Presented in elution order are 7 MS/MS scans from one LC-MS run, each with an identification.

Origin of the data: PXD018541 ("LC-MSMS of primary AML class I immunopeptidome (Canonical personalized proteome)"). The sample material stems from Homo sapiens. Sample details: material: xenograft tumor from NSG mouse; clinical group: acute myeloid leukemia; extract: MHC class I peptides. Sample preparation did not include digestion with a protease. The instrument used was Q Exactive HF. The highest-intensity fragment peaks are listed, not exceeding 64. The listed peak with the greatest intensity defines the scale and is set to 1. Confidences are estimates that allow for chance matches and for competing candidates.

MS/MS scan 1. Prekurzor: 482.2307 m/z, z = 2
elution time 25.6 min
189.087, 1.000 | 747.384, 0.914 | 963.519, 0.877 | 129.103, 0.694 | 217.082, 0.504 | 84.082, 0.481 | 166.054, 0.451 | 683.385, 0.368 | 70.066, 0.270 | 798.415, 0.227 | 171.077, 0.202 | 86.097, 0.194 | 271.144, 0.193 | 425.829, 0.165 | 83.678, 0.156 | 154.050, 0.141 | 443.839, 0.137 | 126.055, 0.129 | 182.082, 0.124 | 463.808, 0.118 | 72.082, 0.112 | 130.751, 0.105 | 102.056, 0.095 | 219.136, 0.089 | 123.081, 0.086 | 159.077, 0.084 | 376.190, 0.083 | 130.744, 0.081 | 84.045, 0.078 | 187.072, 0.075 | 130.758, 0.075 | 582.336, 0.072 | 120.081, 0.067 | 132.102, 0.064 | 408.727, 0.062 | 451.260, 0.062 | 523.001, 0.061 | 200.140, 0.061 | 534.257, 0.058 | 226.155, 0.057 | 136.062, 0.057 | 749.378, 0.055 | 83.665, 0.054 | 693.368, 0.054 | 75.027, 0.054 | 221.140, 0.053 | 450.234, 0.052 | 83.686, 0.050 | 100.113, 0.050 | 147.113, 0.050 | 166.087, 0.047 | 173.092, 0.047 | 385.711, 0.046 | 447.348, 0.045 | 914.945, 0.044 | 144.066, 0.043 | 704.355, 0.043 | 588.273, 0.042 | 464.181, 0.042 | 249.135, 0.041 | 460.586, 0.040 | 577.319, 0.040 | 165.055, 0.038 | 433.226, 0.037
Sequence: SEGGRTPLM[Oxidation], 0.85; or other, 0.15
Modified residues: oxidation on M9 | Theoretical neutral mass: 962.4491 Da | Order taken from the database: S1-E2, G3-T6, P7-L8
Peak assignments: 70.066 [immonium P]; 84.045 [immonium E-18]; 86.097 [immonium L/I]; 102.056 [immonium E]; 166.054 [y1]; 189.087 [a2]; 217.082 [b2]; 376.190 [y3]; 450.234 [precursor-64(2+)]; 588.273 [b6]; 683.385 [y7-64]; 747.384 [y7]; 798.415 [b8]

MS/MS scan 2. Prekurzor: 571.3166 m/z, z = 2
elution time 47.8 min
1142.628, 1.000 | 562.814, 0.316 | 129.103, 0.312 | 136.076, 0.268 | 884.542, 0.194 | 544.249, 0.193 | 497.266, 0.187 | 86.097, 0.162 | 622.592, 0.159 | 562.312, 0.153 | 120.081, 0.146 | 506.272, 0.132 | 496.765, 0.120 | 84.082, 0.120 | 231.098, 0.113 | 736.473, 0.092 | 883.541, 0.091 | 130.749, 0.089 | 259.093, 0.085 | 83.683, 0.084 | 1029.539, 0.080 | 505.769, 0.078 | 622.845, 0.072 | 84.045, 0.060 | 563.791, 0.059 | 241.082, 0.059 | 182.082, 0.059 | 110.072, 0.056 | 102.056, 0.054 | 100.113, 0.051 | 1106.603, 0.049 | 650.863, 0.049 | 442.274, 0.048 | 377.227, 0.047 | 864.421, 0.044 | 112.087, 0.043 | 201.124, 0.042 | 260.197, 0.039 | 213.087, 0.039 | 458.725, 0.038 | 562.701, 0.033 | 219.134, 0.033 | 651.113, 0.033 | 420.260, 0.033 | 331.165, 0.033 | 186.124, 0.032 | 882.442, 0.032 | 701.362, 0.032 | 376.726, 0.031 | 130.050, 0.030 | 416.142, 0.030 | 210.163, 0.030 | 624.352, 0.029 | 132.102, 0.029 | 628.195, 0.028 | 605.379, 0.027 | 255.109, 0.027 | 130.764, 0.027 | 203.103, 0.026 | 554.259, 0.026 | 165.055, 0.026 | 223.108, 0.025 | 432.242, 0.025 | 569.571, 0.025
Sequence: EEFGKKYKL, 0.98
Modified residues: none | Theoretical neutral mass: 1140.6179 Da | Organism: Homo sapiens | Order taken from the database: G4-Y7
Peak assignments: 84.045 [immonium E-18]; 84.082 [immonium K-17]; 86.097 [immonium L/I]; 102.056 [a1]; 120.081 [immonium F]; 132.102 [y1]; 136.076 [immonium Y]; 231.098 [a2]; 241.082 [b2-18]; 259.093 [b2]; 260.197 [y2]; 420.260 [KKY internal]; 442.274 [y7(2+)]; 496.765 [b8-18(2+)]; 505.769 [b8(2+)]; 562.312 [precursor-18(2+)]; 701.362 [b6-18]; 736.473 [y6]; 864.421 [b7-18]; 882.442 [b7]; 883.541 [y7]

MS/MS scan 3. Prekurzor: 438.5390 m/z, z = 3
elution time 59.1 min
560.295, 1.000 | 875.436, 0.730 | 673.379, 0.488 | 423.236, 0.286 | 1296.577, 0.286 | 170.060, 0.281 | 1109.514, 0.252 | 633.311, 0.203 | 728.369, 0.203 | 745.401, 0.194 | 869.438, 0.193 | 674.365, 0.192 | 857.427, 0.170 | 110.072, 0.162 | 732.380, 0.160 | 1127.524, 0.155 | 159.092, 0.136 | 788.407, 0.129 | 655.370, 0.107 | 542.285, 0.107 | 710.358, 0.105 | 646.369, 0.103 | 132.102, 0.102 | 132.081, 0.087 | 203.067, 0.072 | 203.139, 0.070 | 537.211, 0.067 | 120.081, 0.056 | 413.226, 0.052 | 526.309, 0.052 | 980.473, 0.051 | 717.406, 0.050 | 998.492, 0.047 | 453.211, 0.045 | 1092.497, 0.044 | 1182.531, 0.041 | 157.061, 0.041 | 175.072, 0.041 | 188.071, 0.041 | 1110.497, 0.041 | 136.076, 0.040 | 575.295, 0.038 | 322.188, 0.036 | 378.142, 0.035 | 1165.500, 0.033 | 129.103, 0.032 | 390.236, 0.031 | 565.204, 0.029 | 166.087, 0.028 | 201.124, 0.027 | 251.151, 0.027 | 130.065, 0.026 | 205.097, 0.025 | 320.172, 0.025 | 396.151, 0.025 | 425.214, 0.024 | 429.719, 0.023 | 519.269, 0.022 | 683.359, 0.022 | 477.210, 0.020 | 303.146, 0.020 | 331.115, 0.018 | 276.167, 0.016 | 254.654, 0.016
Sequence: WEEHVNRTGW, 0.99
Modified residues: none | Theoretical neutral mass: 1312.5949 Da | Organism: Homo sapiens | Order taken from the database: R7-G9
Peak assignments: 110.072 [immonium H]; 159.092 [immonium W]; 205.097 [y1]; 378.142 [EEH-18 internal]; 396.151 [EEH internal]; 519.269 [y4]; 633.311 [y5]; 732.380 [y6]; 869.438 [y7]; 980.473 [y8-18]; 1109.514 [b9]; 1110.497 [y9-17]; 1127.524 [y9]

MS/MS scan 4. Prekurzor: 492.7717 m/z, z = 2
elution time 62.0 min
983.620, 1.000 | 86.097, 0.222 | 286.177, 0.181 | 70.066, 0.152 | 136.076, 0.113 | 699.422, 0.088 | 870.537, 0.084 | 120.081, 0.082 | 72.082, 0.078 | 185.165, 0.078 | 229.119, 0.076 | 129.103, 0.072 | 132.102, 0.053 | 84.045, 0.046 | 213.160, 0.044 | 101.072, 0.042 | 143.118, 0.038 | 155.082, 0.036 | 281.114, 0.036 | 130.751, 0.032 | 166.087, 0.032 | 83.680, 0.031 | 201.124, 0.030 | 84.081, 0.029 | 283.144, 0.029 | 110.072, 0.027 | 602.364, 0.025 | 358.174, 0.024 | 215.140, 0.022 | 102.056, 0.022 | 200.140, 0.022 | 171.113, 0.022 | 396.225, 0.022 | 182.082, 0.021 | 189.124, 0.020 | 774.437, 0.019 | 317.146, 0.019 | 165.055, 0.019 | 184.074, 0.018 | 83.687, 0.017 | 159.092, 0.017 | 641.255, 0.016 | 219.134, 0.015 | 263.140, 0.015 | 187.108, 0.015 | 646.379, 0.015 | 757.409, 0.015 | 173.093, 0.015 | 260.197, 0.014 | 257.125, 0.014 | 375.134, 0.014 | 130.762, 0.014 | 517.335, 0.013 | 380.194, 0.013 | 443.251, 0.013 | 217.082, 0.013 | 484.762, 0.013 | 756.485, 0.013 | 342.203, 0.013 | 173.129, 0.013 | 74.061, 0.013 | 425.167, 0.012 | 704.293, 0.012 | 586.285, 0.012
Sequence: VEITQQPGL, 0.99
Modified residues: none | Theoretical neutral mass: 983.5288 Da | Organism: Homo sapiens | Order taken from the database: V1-E2
Peak assignments: 70.066 [immonium P]; 72.082 [immonium V]; 74.061 [immonium T]; 84.045 [immonium E-18]; 86.097 [immonium L/I]; 101.072 [immonium Q]; 102.056 [immonium E]; 132.102 [y1]; 171.113 [y2-18]; 189.124 [y2]; 201.124 [a2]; 229.119 [b2]; 286.177 [y3]; 342.203 [b3]; 358.174 [TQQ internal]; 396.225 [y4-18]; 443.251 [b4]

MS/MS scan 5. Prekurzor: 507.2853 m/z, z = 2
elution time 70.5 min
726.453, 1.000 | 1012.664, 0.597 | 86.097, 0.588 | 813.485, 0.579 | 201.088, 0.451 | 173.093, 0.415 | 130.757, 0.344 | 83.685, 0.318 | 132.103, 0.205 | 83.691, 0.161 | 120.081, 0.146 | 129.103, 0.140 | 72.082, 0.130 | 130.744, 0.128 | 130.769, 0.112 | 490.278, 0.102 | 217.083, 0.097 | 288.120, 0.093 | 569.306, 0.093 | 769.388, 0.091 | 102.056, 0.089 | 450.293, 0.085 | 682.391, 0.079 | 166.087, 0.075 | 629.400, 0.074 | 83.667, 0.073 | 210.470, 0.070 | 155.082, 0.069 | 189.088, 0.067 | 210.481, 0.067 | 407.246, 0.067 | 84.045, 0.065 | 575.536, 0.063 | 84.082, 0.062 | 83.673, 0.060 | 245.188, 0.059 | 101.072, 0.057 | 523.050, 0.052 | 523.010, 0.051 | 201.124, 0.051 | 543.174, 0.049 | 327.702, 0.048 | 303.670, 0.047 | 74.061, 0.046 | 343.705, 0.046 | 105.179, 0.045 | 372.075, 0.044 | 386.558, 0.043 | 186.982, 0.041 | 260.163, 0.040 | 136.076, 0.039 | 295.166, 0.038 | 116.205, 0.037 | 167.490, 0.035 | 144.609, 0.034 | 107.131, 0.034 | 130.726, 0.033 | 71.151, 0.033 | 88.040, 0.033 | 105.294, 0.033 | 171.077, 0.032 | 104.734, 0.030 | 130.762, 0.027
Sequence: AESPERVLL, 0.99
Modified residues: none | Theoretical neutral mass: 1012.5553 Da | Organism: Homo sapiens | Order taken from the database: A1-E2, E5-V7
Peak assignments: 72.082 [immonium V]; 84.045 [immonium E-18]; 86.097 [immonium L/I]; 102.056 [immonium E]; 132.103 [y1]; 173.093 [a2]; 189.088 [ES-28 internal]; 201.088 [b2]; 217.083 [ES internal]; 245.188 [y2]; 288.120 [b3]; 407.246 [y7(2+)]; 629.400 [y5]; 726.453 [y6]; 769.388 [b7]; 813.485 [y7]

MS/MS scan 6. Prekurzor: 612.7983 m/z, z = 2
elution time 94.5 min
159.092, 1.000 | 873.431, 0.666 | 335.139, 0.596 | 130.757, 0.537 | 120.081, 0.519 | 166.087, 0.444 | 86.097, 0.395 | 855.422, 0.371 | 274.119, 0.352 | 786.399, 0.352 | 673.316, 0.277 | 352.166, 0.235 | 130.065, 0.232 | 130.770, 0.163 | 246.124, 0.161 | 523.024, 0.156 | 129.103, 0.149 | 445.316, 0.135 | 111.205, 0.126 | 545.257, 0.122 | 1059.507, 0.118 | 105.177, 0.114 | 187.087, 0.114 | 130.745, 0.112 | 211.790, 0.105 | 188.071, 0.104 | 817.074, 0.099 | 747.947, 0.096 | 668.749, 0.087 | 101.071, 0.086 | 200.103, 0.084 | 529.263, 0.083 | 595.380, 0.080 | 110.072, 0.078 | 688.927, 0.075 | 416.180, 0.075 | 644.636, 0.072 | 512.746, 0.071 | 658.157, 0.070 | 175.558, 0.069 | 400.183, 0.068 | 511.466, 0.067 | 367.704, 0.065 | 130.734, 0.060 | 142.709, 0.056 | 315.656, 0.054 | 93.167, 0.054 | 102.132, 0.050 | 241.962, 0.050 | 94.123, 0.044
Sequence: KESEAQISWF, 0.99
Modified residues: none | Theoretical neutral mass: 1223.5823 Da | Organism: Homo sapiens | Order taken from the database: K1-A5
Peak assignments: 86.097 [immonium L/I]; 101.071 [immonium Q]; 120.081 [immonium F]; 159.092 [immonium W]; 166.087 [y1]; 200.103 [AQ internal]; 246.124 [SW-28 internal]; 274.119 [SW internal]; 352.166 [y2]; 416.180 [SEAQ internal]; 545.257 [b5]; 673.316 [b6]; 786.399 [b7]; 855.422 [b8-18]; 873.431 [b8]; 1059.507 [b9]

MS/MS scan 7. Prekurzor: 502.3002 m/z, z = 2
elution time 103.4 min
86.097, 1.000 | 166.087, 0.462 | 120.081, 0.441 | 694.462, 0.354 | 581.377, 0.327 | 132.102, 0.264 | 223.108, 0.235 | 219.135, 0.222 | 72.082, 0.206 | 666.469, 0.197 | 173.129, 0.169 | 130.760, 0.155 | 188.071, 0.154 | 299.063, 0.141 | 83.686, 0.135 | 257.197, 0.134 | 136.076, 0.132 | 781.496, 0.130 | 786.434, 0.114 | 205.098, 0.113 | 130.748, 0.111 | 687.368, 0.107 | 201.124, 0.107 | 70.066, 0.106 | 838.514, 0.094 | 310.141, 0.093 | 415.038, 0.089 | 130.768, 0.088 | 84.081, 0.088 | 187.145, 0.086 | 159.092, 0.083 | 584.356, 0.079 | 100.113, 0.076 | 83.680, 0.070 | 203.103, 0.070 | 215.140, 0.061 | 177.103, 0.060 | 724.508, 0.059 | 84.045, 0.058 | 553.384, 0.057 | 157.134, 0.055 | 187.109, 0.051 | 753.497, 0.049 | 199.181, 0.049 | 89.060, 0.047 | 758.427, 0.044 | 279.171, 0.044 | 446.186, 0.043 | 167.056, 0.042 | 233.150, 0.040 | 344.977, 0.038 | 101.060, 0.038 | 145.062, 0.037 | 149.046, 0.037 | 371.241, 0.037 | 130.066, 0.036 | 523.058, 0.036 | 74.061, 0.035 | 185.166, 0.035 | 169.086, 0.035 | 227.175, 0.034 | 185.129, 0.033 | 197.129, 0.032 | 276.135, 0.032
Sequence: TRLPLISGF, 0.98
Modified residues: none | Theoretical neutral mass: 1002.5862 Da | Organism: Homo sapiens | Order taken from the database: T1-L3, P4-L5
Peak assignments: 70.066 [immonium P]; 74.061 [a1]; 86.097 [immonium L/I]; 120.081 [immonium F]; 145.062 [SG internal]; 166.087 [y1]; 173.129 [IS-28 internal]; 199.181 [LI-28 internal]; 201.124 [IS internal]; 205.098 [y2-18]; 223.108 [y2]; 227.175 [LI internal]; 310.141 [y3]; 371.241 [b3]; 553.384 [a5]; 581.377 [b5]; 666.469 [a6]; 694.462 [b6]; 753.497 [a7]; 781.496 [b7]; 838.514 [b8]